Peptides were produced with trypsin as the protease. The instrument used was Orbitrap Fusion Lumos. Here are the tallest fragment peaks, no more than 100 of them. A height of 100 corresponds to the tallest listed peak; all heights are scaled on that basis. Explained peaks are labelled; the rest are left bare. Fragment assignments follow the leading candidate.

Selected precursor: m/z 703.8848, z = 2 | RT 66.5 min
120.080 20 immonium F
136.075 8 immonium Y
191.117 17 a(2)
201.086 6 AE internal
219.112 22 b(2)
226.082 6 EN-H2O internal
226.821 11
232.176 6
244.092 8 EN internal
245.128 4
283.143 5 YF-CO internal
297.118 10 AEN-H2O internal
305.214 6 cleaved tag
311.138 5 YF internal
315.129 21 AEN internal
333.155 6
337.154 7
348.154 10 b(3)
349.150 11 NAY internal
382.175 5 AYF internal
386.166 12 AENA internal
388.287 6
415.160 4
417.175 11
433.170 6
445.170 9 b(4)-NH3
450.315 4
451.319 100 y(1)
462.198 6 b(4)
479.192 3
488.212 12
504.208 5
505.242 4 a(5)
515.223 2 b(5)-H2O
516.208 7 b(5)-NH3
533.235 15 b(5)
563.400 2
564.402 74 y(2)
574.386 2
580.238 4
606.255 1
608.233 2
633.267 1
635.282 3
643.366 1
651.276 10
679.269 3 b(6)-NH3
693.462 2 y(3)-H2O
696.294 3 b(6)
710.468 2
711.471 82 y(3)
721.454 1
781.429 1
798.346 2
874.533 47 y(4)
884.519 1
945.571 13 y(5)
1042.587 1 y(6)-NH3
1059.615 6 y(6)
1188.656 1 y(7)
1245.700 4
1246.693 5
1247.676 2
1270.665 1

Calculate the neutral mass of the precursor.
The value is 1405.755 Da, the product of (m/z − 1.00728) and 2.

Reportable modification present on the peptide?
Yes, the following: a TMTpro tag on K9.

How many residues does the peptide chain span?
It has 9 residues.

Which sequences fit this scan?
FAENAYFIK[+304.2071]
Chance of being right: 0.99
Not ruled out: nothing close

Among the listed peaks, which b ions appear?
b2, b3, b4, b5 and b6.

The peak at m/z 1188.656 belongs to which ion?
Assignment for m/z 1188.656: y(7), i.e. the last 7 residues (ENAYFIK), charge 1+.